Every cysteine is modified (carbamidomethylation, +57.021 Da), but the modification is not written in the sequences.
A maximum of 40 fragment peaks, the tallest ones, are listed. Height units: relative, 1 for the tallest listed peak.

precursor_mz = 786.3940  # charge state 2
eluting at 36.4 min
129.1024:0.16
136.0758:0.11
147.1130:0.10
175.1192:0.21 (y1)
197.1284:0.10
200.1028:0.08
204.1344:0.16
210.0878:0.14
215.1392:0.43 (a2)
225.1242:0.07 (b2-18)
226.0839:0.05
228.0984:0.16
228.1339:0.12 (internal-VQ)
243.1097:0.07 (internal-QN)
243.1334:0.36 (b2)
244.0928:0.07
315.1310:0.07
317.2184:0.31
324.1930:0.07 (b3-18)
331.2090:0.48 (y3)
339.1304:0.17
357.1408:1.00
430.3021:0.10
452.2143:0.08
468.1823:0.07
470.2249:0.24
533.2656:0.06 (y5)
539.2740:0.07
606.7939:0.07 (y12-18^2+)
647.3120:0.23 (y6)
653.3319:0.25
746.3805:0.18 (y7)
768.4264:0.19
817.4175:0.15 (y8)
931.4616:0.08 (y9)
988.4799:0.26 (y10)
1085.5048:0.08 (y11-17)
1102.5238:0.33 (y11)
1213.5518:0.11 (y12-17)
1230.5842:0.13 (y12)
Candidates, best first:
1) ELVQNGNAVNSDGVR | 99%
Share of listed intensity explained: 48%
Backbone bonds with an ion: 11 of 14
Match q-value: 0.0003
Stretches of unproven order: E1-L2, S11-D12, G13-V14

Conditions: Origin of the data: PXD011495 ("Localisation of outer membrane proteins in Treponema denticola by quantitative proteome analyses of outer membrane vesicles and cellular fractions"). The sample derives from Treponema denticola ATCC 35405. Sample conditions: strain: ATCC 35405. Digestion was done with trypsin. Fragment spectra were generated by HCD and measured on Q Exactive.